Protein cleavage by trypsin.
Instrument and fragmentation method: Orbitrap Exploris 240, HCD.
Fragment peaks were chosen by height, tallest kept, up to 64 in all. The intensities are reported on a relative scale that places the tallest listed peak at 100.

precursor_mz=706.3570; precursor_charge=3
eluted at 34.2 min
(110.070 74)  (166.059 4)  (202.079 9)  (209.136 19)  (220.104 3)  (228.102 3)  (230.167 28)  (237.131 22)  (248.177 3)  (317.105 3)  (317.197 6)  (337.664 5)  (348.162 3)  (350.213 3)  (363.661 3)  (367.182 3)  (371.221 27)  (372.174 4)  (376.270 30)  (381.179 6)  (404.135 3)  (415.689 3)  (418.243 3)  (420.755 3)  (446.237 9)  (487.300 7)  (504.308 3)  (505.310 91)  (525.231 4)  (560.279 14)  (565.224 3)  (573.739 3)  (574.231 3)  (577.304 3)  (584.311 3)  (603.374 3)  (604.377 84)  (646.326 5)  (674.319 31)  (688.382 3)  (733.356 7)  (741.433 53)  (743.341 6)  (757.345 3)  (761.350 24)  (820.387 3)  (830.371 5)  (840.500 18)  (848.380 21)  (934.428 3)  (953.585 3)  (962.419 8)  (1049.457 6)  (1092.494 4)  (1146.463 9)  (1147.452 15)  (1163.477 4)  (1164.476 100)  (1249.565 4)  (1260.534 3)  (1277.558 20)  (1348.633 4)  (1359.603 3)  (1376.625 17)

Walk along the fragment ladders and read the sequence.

The precursor ion at m/z 706.3570 carries charge 3+, so its neutral mass is 2116.049 Da.

y ions in order from the C-terminus, measured from water plus a proton (19.018):
y1 376.270: +357.252 = K(+229.16)
y2 505.310: +129.040 = E
y3 604.377: +99.067 = V
y4 741.433: +137.056 = H
y5 840.500: +99.067 = V
y6 953.585: +113.085 = L/I
What remains between the final y ion and the whole peptide (MH+)? 1163.47 = an unread stretch

The b ladder begins at 1.007 (a proton) and is read from the N-terminus:
b1 317.197: +316.190 = S with the terminal +229.16
b2 446.237: +129.040 = E
b3 560.279: +114.042 = N
b4 674.319: +114.040 = N
b5 761.350: +87.031 = S
b6 848.380: +87.030 = S
b7 962.419: +114.039 = N
b8 1049.457: +87.038 = S
b9 1164.476: +115.019 = D
b10 1277.558: +113.082 = L/I
b11 1376.625: +99.067 = V

Match: (+229.16)-SENNSSNSDIVHVEK(+229.16), calculated mass 2116.080 Da. Caveat: nothing in these steps tells L from I.

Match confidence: 0.99
Peak identities: b9+ = 1164.476; y2+ = 505.310; y3+ = 604.377; immonium H = 110.070; y4+ = 741.433; b4+ = 674.319; y1+ = 376.270; intact tag = 230.167; y4++ = 371.221; b5+ = 761.350; internal VH = 237.131; b6+ = 848.380; b10+ = 1277.558; internal VH-CO = 209.136; y5+ = 840.500; b11+ = 1376.625; b9-NH3+ = 1147.452; b3+ = 560.279; b9-H2O+ = 1146.463; b2+ = 446.237; internal NS = 202.079; b7+ = 962.419; y2-H2O+ = 487.300; a5+ = 733.356; b1+ = 317.197; b8+ = 1049.457; b5-H2O+ = 743.341; b6-H2O+ = 830.371; a4+ = 646.326; a10+ = 1249.565; a11+ = 1348.633; b12++ = 757.345; internal SNSD = 404.135; y6+ = 953.585; b10-NH3+ = 1260.534; y5++ = 420.755; a6+ = 820.387; a2+ = 418.243; b11-NH3+ = 1359.603; a7+ = 934.428; internal NSD = 317.105; internal IVH = 350.213